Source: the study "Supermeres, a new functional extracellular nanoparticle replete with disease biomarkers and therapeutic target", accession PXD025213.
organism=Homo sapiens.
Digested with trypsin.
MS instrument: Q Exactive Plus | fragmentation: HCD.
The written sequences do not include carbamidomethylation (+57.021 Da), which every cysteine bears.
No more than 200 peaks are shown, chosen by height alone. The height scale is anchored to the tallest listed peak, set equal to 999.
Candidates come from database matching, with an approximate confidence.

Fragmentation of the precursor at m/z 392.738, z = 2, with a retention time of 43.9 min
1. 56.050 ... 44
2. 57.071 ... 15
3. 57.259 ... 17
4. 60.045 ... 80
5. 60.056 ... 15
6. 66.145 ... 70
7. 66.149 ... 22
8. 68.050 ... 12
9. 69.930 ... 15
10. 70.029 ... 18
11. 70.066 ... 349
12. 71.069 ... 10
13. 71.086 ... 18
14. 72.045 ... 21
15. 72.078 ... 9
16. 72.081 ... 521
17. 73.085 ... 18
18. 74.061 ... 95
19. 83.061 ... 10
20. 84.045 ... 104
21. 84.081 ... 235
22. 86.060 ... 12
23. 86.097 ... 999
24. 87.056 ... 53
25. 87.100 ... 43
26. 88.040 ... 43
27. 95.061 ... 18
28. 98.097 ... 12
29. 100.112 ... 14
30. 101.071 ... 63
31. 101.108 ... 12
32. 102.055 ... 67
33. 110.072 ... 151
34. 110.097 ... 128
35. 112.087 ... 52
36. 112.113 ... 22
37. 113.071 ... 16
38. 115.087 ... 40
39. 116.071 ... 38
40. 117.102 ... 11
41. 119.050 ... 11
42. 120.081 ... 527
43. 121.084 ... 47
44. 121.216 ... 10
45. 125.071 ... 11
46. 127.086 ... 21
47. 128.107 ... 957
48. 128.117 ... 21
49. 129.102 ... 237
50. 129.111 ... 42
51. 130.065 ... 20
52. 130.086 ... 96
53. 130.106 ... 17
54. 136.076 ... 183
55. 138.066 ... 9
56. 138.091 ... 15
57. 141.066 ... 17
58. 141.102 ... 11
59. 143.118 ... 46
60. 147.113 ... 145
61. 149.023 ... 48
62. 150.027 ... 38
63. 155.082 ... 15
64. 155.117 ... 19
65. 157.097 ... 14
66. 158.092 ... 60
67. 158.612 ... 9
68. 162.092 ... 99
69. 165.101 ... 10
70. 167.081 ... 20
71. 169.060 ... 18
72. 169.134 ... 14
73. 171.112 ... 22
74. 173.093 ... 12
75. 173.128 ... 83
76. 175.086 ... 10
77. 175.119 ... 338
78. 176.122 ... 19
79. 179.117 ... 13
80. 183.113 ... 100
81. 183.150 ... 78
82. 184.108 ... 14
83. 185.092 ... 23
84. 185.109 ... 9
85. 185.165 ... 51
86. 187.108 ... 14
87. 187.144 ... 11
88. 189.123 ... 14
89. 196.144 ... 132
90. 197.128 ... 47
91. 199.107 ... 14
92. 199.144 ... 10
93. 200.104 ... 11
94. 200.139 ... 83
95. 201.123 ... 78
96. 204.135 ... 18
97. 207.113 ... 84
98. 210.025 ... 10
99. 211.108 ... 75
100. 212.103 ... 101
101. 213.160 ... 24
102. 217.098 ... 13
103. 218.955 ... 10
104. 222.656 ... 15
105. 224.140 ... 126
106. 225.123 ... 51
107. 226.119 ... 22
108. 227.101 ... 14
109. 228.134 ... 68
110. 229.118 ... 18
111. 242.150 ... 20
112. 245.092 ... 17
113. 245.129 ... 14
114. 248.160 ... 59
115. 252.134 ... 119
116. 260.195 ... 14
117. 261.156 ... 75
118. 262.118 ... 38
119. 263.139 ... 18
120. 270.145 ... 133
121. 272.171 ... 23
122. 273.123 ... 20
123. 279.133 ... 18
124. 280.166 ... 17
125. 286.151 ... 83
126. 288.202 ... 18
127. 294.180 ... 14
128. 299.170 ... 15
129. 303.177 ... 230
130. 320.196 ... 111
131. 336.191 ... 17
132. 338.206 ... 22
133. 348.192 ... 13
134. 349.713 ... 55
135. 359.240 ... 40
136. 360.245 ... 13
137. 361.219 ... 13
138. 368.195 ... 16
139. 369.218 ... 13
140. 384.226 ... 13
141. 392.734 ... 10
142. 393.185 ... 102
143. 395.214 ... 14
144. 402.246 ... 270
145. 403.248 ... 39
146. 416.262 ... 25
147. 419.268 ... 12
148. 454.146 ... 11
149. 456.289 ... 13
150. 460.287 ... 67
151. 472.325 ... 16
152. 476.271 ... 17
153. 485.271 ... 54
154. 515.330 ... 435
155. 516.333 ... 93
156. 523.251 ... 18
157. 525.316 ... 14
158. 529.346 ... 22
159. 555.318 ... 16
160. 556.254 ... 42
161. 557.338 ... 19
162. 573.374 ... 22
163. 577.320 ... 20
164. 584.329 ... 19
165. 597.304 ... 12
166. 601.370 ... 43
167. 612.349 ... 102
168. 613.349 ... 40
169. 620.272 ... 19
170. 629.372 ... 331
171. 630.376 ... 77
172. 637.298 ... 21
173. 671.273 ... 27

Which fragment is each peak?
- 175.119: y1
- 303.177: y2
- 416.262: y3
- 515.330: y4
- 199.107: b2
- 270.145: b3
- 158.092: y1-NH3
- 286.151: y2-NH3
- 252.134: b3-H2O
- 74.061: a1
- 171.112: a2
- 242.150: a3
- 384.226: prec-NH3^2
- 70.066: immonium P
- 72.081: immonium V
- 84.045: immonium Q-NH3
- 86.097: immonium L/I
- 101.071: immonium Q
- 112.087: immonium R-NH3
- 71.069: immonium P iso1
- 73.085: immonium V iso1
- 87.100: immonium L/I iso1
- 176.122: y1 iso1
- 516.333: y4 iso1

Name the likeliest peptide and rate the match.
TPAVIQR
Conf.: 95%

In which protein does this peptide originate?
Ral guanine nucleotide dissociation stimulator-like 1 (RGL1, Q9NZL6), residues 675 to 681.

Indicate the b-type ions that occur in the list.
b2 and b3.

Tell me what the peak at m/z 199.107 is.
At m/z 199.107 the ion is b2, which denotes the first 2 residues (TP), charge 1+.